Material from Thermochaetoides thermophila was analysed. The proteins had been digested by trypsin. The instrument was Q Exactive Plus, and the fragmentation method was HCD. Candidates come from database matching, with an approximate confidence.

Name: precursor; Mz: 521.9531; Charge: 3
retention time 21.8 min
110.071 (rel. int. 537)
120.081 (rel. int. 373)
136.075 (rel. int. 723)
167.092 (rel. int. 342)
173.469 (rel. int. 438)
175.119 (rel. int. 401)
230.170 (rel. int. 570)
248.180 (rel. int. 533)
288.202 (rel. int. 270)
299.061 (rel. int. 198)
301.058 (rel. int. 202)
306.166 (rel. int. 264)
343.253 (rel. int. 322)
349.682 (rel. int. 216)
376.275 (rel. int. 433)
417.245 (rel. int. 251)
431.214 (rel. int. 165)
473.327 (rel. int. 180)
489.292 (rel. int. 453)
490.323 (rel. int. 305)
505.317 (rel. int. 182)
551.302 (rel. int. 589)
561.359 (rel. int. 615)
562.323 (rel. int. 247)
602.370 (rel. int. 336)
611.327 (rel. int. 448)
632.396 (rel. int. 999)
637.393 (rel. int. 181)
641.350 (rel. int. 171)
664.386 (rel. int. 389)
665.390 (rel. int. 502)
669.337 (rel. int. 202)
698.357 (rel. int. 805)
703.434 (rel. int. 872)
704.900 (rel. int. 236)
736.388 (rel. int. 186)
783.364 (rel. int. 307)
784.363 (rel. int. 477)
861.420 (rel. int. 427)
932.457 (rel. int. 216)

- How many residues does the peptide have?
  11 amino acid residues.

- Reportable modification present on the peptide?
  Yes, this peptide carries a TMT 6/10/11-plex tag on the N-terminus and carbamidomethylation on H8.

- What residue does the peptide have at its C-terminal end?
  R (arginine).

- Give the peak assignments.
  175.119: y1; 288.202: y2; 417.245: y3; 611.327: y4; 306.166: y4^2+; 698.357: y5; 349.682: y5^2+; 861.420: y6; 431.214: y6^2+; 932.457: y7; 343.253: b1; 490.323: b2; 561.359: b3; 632.396: b4; 703.434: b5; 110.071: Imm-H; 120.081: Imm-F; 136.075: Imm-Y; 230.170: tag ion

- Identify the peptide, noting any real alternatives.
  {"(+229.16)-IFAAAYSH(+57.02)ELR": "90%"}

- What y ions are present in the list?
  y1, y2, y3, y4, y5, y6 and y7.